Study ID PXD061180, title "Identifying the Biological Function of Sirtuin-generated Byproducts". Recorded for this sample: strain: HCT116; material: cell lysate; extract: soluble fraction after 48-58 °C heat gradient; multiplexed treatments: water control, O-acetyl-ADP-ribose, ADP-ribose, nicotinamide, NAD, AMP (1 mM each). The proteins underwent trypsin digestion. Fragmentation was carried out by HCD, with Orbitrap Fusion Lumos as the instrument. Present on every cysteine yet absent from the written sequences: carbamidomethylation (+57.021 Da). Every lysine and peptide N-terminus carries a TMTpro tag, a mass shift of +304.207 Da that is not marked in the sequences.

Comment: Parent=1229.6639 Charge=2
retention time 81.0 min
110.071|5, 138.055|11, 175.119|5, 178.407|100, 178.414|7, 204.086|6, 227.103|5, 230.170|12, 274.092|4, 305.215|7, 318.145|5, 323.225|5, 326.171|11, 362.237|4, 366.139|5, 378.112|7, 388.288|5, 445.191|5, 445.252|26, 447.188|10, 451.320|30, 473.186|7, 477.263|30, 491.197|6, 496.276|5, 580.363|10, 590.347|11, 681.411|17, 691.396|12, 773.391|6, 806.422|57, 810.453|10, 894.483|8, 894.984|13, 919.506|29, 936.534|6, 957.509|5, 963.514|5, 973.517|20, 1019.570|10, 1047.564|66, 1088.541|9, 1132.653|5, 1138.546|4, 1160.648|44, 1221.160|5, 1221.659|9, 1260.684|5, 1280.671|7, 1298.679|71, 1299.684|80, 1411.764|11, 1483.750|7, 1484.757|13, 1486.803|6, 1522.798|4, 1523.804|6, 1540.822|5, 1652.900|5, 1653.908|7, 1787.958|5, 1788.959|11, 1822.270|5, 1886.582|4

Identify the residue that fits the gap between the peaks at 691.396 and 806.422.
A difference of 115.026 is observed; it matches aspartate (D), residue mass 115.027.

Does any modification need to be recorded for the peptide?
The answer is no.

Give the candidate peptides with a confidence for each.
GDITDIQIPLDYETEK
Match confidence: 99%
Other candidates: none in contention

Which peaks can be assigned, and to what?
| m/z | ion |
|---|---|
| 1299.684 | y(8) isotope |
| 1298.679 | y(8) |
| 1047.564 | b(7) |
| 806.422 | b(5) |
| 1160.648 | b(8) |
| 477.263 | b(2) |
| 451.320 | y(1) |
| 919.506 | b(6) |
| 973.517 | y(5) |
| 681.411 | y(3) |
| 691.396 | b(4) |
| 326.171 | int(PLD) |
| 590.347 | b(3) |
| 1411.764 | y(9) |
| 810.453 | y(4) |
| 1019.570 | a(7) |
| 580.363 | y(2) |
| 1221.659 | precursor-NH3++ isotope |
| 1088.541 | y(6) |
| 1280.671 | y(8)-H2O |
| 305.215 | tag ion |
| 1653.908 | y(11) isotope |
| 1523.804 | y(10)-NH3 isotope |
| 1221.160 | precursor-NH3++ |
| 445.191 | int(DITD) |
| 1652.900 | y(11) |
| 1132.653 | a(8) |
| 362.237 | b(1) |
| 1522.798 | y(10)-NH3 |

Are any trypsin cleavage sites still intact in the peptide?
It has none.

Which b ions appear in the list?
b1, b2, b3, b4, b5, b6, b7 and b8.

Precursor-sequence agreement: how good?
The computed m/z is 1229.6641; the error is therefore -0.1 ppm.

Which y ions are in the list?
y1, y2, y3, y4, y5, y6, y8, y9 and y11.